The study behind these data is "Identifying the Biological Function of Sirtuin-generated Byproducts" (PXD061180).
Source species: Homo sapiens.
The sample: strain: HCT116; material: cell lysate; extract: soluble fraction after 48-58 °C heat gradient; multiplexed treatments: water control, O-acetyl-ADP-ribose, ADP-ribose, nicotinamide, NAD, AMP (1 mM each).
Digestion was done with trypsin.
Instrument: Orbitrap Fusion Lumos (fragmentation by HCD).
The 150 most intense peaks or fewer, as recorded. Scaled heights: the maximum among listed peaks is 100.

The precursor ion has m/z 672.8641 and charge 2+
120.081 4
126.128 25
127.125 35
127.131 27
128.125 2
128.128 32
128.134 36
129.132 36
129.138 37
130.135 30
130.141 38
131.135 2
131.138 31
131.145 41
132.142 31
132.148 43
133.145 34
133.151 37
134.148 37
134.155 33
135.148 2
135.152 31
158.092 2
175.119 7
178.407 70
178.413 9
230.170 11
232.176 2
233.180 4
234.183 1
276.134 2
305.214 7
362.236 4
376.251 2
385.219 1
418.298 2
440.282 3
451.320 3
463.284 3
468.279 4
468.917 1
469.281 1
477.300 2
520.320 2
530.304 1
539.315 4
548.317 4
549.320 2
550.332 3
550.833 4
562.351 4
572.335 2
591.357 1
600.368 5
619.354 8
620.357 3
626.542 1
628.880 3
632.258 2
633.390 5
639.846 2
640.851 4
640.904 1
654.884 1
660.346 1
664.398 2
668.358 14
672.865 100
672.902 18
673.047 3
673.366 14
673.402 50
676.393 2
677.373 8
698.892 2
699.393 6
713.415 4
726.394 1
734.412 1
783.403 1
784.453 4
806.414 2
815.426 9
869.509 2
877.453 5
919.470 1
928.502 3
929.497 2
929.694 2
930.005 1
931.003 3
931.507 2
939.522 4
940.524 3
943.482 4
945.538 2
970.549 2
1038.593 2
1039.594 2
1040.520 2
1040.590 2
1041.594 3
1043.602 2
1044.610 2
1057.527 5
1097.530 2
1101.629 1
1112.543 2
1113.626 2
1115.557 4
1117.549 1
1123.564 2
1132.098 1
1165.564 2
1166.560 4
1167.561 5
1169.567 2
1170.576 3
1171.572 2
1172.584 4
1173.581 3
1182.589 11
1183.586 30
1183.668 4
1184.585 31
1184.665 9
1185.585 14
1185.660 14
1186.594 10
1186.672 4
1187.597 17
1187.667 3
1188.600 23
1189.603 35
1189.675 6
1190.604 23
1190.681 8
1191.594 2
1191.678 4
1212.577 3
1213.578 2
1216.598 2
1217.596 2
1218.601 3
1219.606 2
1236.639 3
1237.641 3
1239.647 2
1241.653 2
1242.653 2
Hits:
1) (+304.21)-YAEFQNIR - 90%
Elemental formula: C55[13C]7H94N14[15N]2O17
Calculated mass: 1343.7158 Da
Share of listed intensity explained: 57%
Backbone bonds with an ion: 7 of 7
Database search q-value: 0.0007
Source protein: Transmembrane protein 87A (TMEM87A, Q8NBN3)
Protein's organism: Homo sapiens
Peptide ends: one end was not made by the enzyme
Residues whose order the peaks leave open: none
Interpreted peaks:
y1 +R: 175.119
y4 +QNI: 530.304
y5 +F: 677.373
y6 +E: 806.414
y7 +A: 877.453
b1 +(+304.21)-Y: 468.279
b2 +A: 539.315
b3 +E: 668.358
b4 +F: 815.426
b5 +Q: 943.482
b6 +N: 1057.527
y1-NH3: 158.092
y3-NH3: 385.219
y5-NH3: 660.346
a1: 440.282
prec^2: 672.865
immonium F: 120.081
intact tag: 305.214
reporter ion: 126.128
reporter ion: 127.125
reporter ion: 127.131
reporter ion: 128.125
reporter ion: 128.128
reporter ion: 128.134
reporter ion: 129.132
reporter ion: 129.138
reporter ion: 130.135
reporter ion: 130.141
reporter ion: 131.135
reporter ion: 131.138
reporter ion: 131.145
reporter ion: 132.142
reporter ion: 132.148
reporter ion: 133.145
reporter ion: 133.151
reporter ion: 134.148
reporter ion: 134.155
reporter ion: 135.148
reporter ion: 135.152
b1 M+1: 469.281
prec^2 M+1: 673.366